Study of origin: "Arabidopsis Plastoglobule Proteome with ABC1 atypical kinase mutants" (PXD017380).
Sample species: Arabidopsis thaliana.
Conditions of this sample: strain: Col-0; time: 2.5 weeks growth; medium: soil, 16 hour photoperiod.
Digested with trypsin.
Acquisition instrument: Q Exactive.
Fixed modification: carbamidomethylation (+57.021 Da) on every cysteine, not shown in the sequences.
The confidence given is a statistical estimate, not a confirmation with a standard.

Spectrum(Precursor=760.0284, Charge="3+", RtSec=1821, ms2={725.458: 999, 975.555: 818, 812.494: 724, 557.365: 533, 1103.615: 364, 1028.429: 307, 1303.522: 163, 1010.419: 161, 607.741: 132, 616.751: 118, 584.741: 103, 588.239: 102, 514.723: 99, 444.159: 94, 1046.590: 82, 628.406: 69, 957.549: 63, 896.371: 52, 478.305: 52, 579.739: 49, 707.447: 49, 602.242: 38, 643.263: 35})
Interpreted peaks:
478.305	internal PAPVL
557.365	y5
602.242	b7
628.406	y6
707.447	y7-18
725.458	y7
812.494	y8
896.371	b10-18
957.549	y9-18
975.555	y9
1010.419	b12-18
1028.429	b12
1046.590	y10
1103.615	y11
1303.522	b15
Ranking:
* VGDGDTGPNTGGM(ox)GAYSPAPVLTK (good, 90%)
Modifications: oxidation on M13; Precursor mass error: +2.2 ppm; Explained intensity: 86%; Observed mass: 2277.063 Da; Order not shown by the fragments: V1-G7, P8-G12, P20-K24